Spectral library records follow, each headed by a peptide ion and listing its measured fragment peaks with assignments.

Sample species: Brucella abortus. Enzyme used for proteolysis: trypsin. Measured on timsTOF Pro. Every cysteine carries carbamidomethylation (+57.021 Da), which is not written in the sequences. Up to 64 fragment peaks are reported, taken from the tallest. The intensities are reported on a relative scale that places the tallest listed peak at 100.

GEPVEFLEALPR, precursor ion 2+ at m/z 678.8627
258.147	7	?
272.173	8	y2
288.205	6	?
298.175	7	?
315.071	7	?
318.143	6	?
341.977	9	?
346.139	7	?
348.665	9	?
367.151	7	?
373.187	7	?
381.214	7	?
386.485	6	?
397.748	6	?
399.215	6	?
411.984	8	?
423.235	8	?
429.051	7	?
457.298	9	?
465.015	9	?
469.012	8	?
470.021	9	?
471.004	11	?
487.323	6	?
513.036	9	?
521.817	7	?
529.354	7	?
541.199	10	?
545.236	10	?
548.269	6	?
556.303	10	?
568.229	9	?
578.657	8	?
580.330	7	?
585.829	48	y10^2
593.755	6	?
617.203	6	?
622.210	7	?
627.375	7	?
638.074	14	?
643.341	7	?
648.823	6	?
649.340	7	?
681.336	10	?
698.421	46	y6
699.310	10	?
706.969	7	?
711.848	11	?
740.355	6	?
748.409	7	?
772.393	6	b7
782.386	6	?
803.926	8	?
807.337	9	?
828.404	7	?
845.492	31	y7
851.377	6	?
974.521	21	?
974.533	34	y8
1053.011	6	?
1084.558	6	?
1114.874	7	?
1170.652	100	y10
1170.669	7	?
Probability: 0.99

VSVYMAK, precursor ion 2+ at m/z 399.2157
218.149	10	y2
235.146	13	?
267.115	7	?
268.118	11	?
269.567	5	?
272.108	10	?
278.088	7	?
291.157	5	?
295.108	22	?
295.118	7	?
305.150	12	?
314.150	13	?
321.127	8	?
333.161	6	?
349.190	45	y3
349.855	3	?
350.173	71	int SVY
360.151	6	?
365.100	3	?
366.149	51	int YMA
366.181	10	?
376.206	9	?
378.042	6	?
394.187	6	?
413.148	14	?
429.165	8	?
435.173	13	?
463.202	16	?
476.249	9	?
480.262	11	?
481.214	8	int SVYM
481.228	7	?
491.239	9	?
493.195	9	?
506.293	4	?
512.255	100	y4
514.249	13	?
524.233	12	?
534.243	15	?
539.226	7	?
591.300	12	?
593.338	7	?
598.228	6	?
611.301	12	?
611.329	17	y5
654.114	9	?
681.340	7	y6-17
698.352	89	y6
Probability: 0.99